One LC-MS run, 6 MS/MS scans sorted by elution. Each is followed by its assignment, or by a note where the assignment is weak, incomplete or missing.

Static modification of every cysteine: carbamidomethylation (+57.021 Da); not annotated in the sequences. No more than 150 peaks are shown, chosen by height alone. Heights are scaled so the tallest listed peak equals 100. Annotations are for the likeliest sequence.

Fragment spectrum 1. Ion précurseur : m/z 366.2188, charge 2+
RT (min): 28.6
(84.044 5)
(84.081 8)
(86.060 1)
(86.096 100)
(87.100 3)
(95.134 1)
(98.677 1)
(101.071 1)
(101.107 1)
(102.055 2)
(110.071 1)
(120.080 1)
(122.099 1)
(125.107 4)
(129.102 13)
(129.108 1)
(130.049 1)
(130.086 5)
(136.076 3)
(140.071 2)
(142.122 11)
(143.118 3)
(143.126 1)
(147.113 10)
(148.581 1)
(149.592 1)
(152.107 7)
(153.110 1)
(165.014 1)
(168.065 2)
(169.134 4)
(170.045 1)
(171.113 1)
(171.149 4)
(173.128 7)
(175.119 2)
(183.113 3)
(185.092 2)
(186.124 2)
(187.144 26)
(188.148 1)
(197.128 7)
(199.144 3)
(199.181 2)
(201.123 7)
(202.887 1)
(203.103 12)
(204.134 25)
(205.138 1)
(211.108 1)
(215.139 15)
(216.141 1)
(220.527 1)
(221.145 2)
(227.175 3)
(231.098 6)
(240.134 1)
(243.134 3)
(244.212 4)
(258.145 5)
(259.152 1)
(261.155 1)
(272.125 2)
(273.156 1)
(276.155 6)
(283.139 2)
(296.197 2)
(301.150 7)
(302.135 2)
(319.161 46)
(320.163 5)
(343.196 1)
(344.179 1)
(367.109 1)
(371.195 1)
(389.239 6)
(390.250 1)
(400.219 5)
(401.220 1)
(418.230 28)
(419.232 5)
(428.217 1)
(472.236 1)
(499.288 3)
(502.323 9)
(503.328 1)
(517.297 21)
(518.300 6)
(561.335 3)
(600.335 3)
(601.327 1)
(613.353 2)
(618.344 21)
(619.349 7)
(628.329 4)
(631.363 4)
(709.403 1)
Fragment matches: 147.113 y1 | 517.297 y5 | 259.152 y5++ | 215.139 b2 | 344.179 b3 | 472.236 b5 | 129.102 y1-H2O | 130.086 y1-NH3 | 499.288 y5-H2O | 613.353 y6-NH3 | 197.128 b2-H2O | 187.144 a2 | 371.195 int. IEGA | 84.044 Imm-E-H2O | 84.081 Imm-K-NH3 | 86.096 Imm-L/I | 101.107 Imm-K | 102.055 Imm-E | 87.100 Imm-L/I 13C | 188.148 a2 13C | 216.141 b2 13C | 518.300 y5 13C
Proposed sequence: TIEGAIK
Conf.: 35%
Competing matches: nothing close

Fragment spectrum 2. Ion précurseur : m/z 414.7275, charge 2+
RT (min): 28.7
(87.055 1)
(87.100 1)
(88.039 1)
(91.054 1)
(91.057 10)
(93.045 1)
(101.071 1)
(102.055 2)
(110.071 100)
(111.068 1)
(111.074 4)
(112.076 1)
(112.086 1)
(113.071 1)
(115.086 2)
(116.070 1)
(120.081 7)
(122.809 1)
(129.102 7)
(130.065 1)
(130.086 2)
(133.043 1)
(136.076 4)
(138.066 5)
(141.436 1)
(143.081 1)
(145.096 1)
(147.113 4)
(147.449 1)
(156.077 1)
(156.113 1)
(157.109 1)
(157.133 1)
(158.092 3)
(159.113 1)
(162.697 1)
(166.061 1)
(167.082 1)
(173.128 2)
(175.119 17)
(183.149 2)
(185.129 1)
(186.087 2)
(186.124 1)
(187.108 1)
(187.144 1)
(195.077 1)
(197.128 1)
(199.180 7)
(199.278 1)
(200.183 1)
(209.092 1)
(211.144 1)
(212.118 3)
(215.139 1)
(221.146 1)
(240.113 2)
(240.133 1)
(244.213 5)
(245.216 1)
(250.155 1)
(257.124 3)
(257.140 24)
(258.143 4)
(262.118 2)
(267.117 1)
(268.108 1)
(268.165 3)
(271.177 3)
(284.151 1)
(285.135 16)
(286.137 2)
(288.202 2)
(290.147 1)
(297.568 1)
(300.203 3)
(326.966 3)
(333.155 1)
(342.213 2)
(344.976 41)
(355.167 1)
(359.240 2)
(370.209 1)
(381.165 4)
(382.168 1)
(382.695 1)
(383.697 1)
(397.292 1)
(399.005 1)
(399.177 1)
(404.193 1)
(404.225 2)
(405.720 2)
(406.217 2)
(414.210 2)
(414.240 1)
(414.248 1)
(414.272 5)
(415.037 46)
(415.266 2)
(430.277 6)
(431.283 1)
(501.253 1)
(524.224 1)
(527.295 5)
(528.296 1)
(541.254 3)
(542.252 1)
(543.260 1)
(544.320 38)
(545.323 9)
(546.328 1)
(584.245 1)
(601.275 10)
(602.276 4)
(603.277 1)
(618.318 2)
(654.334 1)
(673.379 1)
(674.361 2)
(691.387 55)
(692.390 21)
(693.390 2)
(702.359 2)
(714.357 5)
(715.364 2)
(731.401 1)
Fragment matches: 175.119 y1 | 288.202 y2 | 359.240 y3 | 430.277 y4 | 544.320 y5 | 691.387 y6 | 285.135 b2 | 399.177 b3 | 541.254 b5 | 654.334 b6 | 157.109 y1-H2O | 158.092 y1-NH3 | 271.177 y2-NH3 | 342.213 y3-NH3 | 527.295 y5-NH3 | 674.361 y6-NH3 | 381.165 b3-H2O | 524.224 b5-NH3 | 257.140 a2 | 405.720 p-H2O++ | 406.217 p-NH3++ | 115.086 int. AA-CO | 143.081 int. AA | 157.133 int. AL-CO | 185.129 int. AL | 186.087 int. NA | 257.124 int. NAA | 262.118 int. FN | 333.155 int. FNA | 370.209 int. NAAL | 404.193 int. FNAA | 87.055 Imm-N | 110.071 Imm-H | 112.086 Imm-R-NH3 | 120.081 Imm-F | 111.074 Imm-H 13C | 258.143 a2 13C | 286.137 b2 13C | 382.168 b3-H2O 13C | 431.283 y4 13C | 528.296 y5-NH3 13C | 545.323 y5 13C | 546.328 y5 13C2 | 692.390 y6 13C | 693.390 y6 13C2
Proposed sequence: HFNAALR
Conf.: 99%
Competing matches: nothing close
Elemental formula: C37H57N13O9
Order not shown by the fragments: none

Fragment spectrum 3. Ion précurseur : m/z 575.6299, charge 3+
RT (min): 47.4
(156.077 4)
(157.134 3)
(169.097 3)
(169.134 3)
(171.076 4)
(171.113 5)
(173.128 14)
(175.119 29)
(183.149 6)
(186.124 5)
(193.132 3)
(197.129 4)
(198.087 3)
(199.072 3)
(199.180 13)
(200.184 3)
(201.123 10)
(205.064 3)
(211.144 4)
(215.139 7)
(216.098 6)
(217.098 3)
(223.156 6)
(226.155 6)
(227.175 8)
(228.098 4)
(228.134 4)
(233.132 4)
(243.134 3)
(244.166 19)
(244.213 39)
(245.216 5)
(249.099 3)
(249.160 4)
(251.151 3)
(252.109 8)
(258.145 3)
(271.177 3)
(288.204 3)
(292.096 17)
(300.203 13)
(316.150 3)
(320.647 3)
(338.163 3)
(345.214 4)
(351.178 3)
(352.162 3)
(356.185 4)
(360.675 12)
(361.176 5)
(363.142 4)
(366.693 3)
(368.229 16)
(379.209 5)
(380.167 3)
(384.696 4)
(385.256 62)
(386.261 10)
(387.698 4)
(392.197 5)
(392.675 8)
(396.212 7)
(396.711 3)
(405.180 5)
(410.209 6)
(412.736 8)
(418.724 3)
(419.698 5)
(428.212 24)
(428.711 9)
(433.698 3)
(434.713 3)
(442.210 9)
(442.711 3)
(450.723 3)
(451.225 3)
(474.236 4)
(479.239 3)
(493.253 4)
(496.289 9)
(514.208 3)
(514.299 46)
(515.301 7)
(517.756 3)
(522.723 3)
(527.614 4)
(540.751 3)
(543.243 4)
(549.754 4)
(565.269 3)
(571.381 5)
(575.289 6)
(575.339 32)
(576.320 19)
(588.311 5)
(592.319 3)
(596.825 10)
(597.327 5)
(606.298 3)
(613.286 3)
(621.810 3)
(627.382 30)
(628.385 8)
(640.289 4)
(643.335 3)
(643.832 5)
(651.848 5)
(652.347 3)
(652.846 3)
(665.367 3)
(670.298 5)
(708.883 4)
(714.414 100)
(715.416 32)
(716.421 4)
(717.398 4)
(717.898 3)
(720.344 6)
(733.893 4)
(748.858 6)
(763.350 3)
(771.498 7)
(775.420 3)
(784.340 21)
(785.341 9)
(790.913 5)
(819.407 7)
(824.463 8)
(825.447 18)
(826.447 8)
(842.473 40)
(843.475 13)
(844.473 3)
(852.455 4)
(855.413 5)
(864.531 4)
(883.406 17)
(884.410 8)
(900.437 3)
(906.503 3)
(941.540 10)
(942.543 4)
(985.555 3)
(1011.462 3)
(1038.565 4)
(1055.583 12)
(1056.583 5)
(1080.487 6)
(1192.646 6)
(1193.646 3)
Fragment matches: 175.119 y1 | 288.204 y2 | 385.256 y3 | 193.132 y3++ | 514.299 y4 | 627.382 y5 | 714.414 y6 | 842.473 y7 | 941.540 y8 | 1055.583 y9 | 1192.646 y10 | 596.825 y10++ | 717.398 y12++ | 790.913 y13++ | 527.614 y13+++ | 292.096 b3 | 405.180 b4 | 670.298 b6 | 784.340 b7 | 392.675 b7++ | 883.406 b8 | 442.210 b8++ | 1011.462 b9 | 549.754 b10++ | 606.298 b11++ | 271.177 y2-NH3 | 368.229 y3-NH3 | 496.289 y4-H2O | 824.463 y7-H2O | 825.447 y7-NH3 | 412.736 y7-H2O++ | 1038.565 y9-NH3 | 588.311 y10-NH3++ | 651.848 y11-H2O++ | 708.883 y12-NH3++ | 228.098 b3-CH4SO | 720.344 b7-CH4SO | 819.407 b8-CH4SO | 433.698 b8-NH3++ | 1080.487 b10-H2O | 540.751 b10-H2O++ | 855.413 a8 | 173.128 int. SI-CO | 183.149 int. PL-CO | 198.087 int. QS-H2O | 201.123 int. SI | 205.064 int. GM(+15.99) | 211.144 int. PL | 215.139 int. IE-CO | 216.098 int. QS | 228.134 int. VQ | 243.134 int. IE | 252.109 int. HN | 351.178 int. HNV | 379.209 int. LQH | 380.167 int. QHN | 479.239 int. QHNV | 493.253 int. LQHN | 386.261 y3 13C | 442.711 b8++ 13C | 515.301 y4 13C | 597.327 y10++ 13C | 628.385 y5 13C | 652.347 y11-H2O++ 13C | 652.846 y11-H2O++ 13C2 | 715.416 y6 13C | 716.421 y6 13C2 | 717.898 y12++ 13C | 785.341 b7 13C | 826.447 y7-NH3 13C | 843.475 y7 13C | 844.473 y7 13C2 | 884.410 b8 13C | 942.543 y8 13C | 1056.583 y9 13C | 1193.646 y10 13C
Proposed sequence: SGM(+15.99)LQHNVQSIEPLR
Conf.: 99%
Competing matches: nothing close
Elemental formula: C72H121N23O24S
Order not shown by the fragments: S1-G2

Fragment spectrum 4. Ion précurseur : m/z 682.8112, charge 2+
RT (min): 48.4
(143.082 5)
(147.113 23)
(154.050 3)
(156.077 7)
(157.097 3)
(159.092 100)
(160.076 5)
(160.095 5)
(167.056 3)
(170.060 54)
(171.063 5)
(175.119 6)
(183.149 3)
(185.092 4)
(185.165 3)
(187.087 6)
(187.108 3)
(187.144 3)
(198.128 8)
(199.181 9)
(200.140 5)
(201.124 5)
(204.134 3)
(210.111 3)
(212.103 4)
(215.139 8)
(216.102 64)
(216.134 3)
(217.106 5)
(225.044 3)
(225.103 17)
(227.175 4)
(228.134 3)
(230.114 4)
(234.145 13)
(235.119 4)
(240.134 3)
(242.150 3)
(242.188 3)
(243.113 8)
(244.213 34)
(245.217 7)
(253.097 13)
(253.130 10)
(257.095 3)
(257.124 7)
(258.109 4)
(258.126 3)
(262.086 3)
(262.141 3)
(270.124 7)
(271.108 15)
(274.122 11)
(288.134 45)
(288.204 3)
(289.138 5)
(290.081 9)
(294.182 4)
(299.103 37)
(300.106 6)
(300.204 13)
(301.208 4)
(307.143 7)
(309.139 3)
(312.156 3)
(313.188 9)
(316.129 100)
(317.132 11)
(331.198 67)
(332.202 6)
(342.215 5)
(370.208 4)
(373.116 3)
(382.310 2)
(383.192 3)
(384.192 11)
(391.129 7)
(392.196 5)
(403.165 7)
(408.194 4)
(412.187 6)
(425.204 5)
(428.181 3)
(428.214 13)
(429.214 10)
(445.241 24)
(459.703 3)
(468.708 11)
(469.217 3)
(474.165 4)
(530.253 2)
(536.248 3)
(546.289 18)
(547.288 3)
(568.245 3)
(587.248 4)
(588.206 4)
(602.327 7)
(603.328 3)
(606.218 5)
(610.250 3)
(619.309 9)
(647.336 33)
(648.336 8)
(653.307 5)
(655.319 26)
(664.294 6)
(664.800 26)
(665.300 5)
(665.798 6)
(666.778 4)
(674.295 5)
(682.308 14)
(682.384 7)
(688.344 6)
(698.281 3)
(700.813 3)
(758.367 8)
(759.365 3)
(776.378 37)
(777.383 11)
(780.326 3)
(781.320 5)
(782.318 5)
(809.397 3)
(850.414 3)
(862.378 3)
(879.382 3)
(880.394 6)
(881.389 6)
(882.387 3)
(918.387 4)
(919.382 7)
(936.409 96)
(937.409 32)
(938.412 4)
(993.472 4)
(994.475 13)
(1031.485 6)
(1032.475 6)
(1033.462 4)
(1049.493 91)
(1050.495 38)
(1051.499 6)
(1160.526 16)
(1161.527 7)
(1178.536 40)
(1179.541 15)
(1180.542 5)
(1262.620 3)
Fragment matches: 147.113 y1 | 234.145 y2 | 331.198 y3 | 445.241 y4 | 546.289 y5 | 647.336 y6 | 776.378 y7 | 936.409 y8 | 468.708 y8++ | 1049.493 y9 | 1178.536 y10 | 316.129 b2 | 216.134 y2-H2O | 313.188 y3-H2O | 428.214 y4-NH3 | 758.367 y7-H2O | 919.382 y8-NH3 | 459.703 y8-H2O++ | 1031.485 y9-H2O | 1032.475 y9-NH3 | 1160.526 y10-H2O | 288.134 a2 | 674.295 p-NH3++ | 157.097 int. PS-CO | 185.092 int. PS | 212.103 int. NP | 262.086 int. CE-CO | 274.122 int. IC | 290.081 int. CE | 373.116 int. CET-H2O | 391.129 int. CET | 403.165 int. EIC | 159.092 Imm-W | 160.095 Imm-W 13C | 289.138 a2 13C | 317.132 b2 13C | 332.202 y3 13C | 547.288 y5 13C | 648.336 y6 13C | 759.365 y7-H2O 13C | 777.383 y7 13C | 937.409 y8 13C | 938.412 y8 13C2 | 1050.495 y9 13C | 1051.499 y9 13C2 | 1161.527 y10-H2O 13C | 1179.541 y10 13C | 1180.542 y10 13C2
Proposed sequence: WEICETTNPSK
Conf.: 99%
Competing matches: nothing close
Elemental formula: C58H89N15O21S
Order not shown by the fragments: none

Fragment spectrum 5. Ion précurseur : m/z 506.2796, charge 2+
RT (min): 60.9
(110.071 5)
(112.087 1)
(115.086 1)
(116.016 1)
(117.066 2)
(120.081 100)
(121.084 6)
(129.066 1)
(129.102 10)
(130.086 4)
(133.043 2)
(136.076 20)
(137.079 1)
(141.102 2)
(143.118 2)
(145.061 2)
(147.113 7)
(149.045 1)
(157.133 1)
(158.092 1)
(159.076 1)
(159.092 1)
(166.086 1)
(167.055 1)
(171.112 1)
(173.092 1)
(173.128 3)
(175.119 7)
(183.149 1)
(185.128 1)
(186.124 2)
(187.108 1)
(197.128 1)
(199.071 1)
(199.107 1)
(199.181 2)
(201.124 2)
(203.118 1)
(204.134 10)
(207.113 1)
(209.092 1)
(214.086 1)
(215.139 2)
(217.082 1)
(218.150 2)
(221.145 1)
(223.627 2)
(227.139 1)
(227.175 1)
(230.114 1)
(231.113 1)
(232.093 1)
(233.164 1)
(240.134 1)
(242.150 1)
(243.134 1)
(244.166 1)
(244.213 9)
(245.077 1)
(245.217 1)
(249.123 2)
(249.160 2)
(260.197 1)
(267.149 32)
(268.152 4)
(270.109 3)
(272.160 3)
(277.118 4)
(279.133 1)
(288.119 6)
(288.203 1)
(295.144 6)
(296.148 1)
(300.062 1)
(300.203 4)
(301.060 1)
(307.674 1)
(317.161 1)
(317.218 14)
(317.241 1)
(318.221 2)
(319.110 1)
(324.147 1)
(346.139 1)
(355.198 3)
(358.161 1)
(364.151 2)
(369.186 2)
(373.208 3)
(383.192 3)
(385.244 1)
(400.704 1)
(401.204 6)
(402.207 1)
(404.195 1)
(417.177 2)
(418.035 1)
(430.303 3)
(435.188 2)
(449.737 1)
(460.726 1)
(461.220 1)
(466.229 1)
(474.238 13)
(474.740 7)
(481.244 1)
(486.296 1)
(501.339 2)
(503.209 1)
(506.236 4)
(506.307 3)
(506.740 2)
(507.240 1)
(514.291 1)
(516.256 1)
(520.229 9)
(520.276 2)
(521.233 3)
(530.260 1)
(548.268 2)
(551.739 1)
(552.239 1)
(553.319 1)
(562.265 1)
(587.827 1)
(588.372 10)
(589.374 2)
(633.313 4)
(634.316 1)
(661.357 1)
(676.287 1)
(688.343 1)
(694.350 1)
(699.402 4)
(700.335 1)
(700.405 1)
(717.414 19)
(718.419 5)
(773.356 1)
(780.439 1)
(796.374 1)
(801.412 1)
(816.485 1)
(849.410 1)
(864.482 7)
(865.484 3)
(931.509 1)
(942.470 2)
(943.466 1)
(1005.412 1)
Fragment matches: 147.113 y1 | 204.134 y2 | 317.218 y3 | 430.303 y4 | 501.339 y5 | 588.372 y6 | 717.414 y7 | 864.482 y8 | 295.144 b2 | 129.102 y1-H2O | 130.086 y1-NH3 | 186.124 y2-H2O | 187.108 y2-NH3 | 699.402 y7-H2O | 267.149 a2 | 143.118 int. IG-CO | 157.133 int. AI-CO | 159.076 int. SA | 171.112 int. IG | 185.128 int. AI | 199.071 int. ES-H2O | 199.181 int. II-CO | 217.082 int. ES | 227.175 int. II | 249.123 int. FE-CO | 270.109 int. ESA-H2O | 272.160 int. SAI | 277.118 int. FE | 288.119 int. ESA | 346.139 int. FES-H2O | 364.151 int. FES | 385.244 int. SAII | 401.204 int. ESAI | 435.188 int. FESA | 120.081 Imm-F | 121.084 Imm-F 13C | 268.152 a2 13C | 296.148 b2 13C | 318.221 y3 13C | 402.207 int. ESAI 13C | 589.374 y6 13C | 700.405 y7-H2O 13C | 718.419 y7 13C | 865.484 y8 13C
Proposed sequence: FFESAIIGK
Conf.: 99%
Competing matches: nothing close
Elemental formula: C49H74N10O13
Order not shown by the fragments: none

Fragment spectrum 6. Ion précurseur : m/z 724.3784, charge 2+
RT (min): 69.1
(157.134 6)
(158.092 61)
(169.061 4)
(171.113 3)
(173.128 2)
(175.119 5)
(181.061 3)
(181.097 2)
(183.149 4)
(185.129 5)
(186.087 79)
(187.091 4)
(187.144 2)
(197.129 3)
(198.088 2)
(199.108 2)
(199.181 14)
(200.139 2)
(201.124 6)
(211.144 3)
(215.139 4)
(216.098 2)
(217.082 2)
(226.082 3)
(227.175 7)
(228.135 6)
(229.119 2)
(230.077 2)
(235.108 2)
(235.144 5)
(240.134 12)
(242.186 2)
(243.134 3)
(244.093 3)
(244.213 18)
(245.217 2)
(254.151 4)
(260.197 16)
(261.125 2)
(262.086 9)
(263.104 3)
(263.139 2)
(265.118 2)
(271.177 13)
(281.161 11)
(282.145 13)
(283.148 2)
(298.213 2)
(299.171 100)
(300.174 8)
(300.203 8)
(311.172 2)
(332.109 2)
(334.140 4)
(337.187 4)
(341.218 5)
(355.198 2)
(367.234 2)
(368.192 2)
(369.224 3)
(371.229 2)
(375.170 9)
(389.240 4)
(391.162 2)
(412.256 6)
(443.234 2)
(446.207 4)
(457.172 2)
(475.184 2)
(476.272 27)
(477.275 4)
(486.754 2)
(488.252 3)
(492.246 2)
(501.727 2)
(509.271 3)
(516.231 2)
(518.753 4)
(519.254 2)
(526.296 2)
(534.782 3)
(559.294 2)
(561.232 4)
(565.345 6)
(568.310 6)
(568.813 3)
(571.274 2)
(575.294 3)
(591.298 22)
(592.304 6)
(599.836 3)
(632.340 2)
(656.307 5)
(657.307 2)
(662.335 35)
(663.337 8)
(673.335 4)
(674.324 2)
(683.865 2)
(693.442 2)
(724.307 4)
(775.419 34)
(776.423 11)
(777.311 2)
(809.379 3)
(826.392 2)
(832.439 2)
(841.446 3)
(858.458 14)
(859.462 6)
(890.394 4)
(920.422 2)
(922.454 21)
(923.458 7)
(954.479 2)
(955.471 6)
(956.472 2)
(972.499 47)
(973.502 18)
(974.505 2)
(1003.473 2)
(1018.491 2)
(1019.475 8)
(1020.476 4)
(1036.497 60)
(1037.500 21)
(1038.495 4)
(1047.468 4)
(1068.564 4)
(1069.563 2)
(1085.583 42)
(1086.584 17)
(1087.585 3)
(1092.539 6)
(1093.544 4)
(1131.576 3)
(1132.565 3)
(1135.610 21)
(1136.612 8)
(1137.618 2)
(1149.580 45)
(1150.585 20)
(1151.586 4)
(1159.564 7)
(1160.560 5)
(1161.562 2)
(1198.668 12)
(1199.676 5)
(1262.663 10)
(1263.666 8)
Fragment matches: 260.197 y2 | 389.240 y3 | 476.272 y4 | 591.298 y5 | 662.335 y6 | 775.419 y7 | 922.454 y8 | 1036.497 y9 | 518.753 y9++ | 1149.580 y10 | 575.294 y10++ | 1262.663 y11 | 186.087 b2 | 299.171 b3 | 412.256 b4 | 526.296 b5 | 673.335 b6 | 242.186 y2-H2O | 371.229 y3-H2O | 858.458 y8-CH4SO | 972.499 y9-CH4SO | 1018.491 y9-H2O | 1019.475 y9-NH3 | 486.754 y9-CH4SO++ | 1085.583 y10-CH4SO | 1131.576 y10-H2O | 1132.565 y10-NH3 | 1198.668 y11-CH4SO | 169.061 b2-NH3 | 281.161 b3-H2O | 282.145 b3-NH3 | 509.271 b5-NH3 | 656.307 b6-NH3 | 954.479 b9-H2O | 158.092 a2 | 271.177 a3 | 157.134 int. AL-CO | 185.129 int. AL | 199.181 int. LL-CO | 200.139 int. LN-CO | 215.139 int. EL-CO | 217.082 int. SE | 227.175 int. LL | 228.135 int. LN | 243.134 int. EL | 261.125 int. M(+15.99)L | 262.086 int. NM(+15.99) | 298.213 int. ALL | 332.109 int. DSE | 341.218 int. LLN | 375.170 int. LNM(+15.99) | 446.207 int. NM(+15.99)LA | 488.252 int. LLNM(+15.99) | 187.091 b2 13C | 283.148 b3-NH3 13C | 300.174 b3 13C | 477.275 y4 13C | 519.254 y9++ 13C | 592.304 y5 13C | 657.307 b6-NH3 13C | 663.337 y6 13C | 776.423 y7 13C | 859.462 y8-CH4SO 13C | 923.458 y8 13C | 973.502 y9-CH4SO 13C | 974.505 y9-CH4SO 13C2 | 1020.476 y9-NH3 13C | 1086.584 y10-CH4SO 13C | 1087.585 y10-CH4SO 13C2 | 1150.585 y10 13C | 1151.586 y10 13C2 | 1199.676 y11-CH4SO 13C | 1263.666 y11 13C
Proposed sequence: NALLNM(+15.99)LADSELK
Conf.: 99%
Competing matches: nothing close
Elemental formula: C61H106N16O22S
Order not shown by the fragments: N1-A2, L12-K13
Probable second peptide in the scan: QDFTIFDAVPESEKPVPPR (3+), giving 175.119 y1 | 244.093 b2 | 369.224 y3 | 391.162 b3 | 565.345 y5 | 693.442 y6 | 1037.500 b9 | 1135.610 y10

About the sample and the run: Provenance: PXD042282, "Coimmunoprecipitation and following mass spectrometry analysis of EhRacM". Sample organism: Entamoeba histolytica HM-1:IMSS. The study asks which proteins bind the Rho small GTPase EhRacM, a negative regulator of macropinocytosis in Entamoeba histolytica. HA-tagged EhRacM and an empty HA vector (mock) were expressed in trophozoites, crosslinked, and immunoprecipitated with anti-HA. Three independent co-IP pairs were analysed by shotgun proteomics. Sample conditions: strain: HM-1:IMSS; material: trophozoites; genotype: HA-EhRacM overexpression; treatment: DSP crosslinking; medium: BIS medium; extract: anti-HA co-immunoprecipitation eluate. The protease here was trypsin. Run on Orbitrap Fusion Lumos.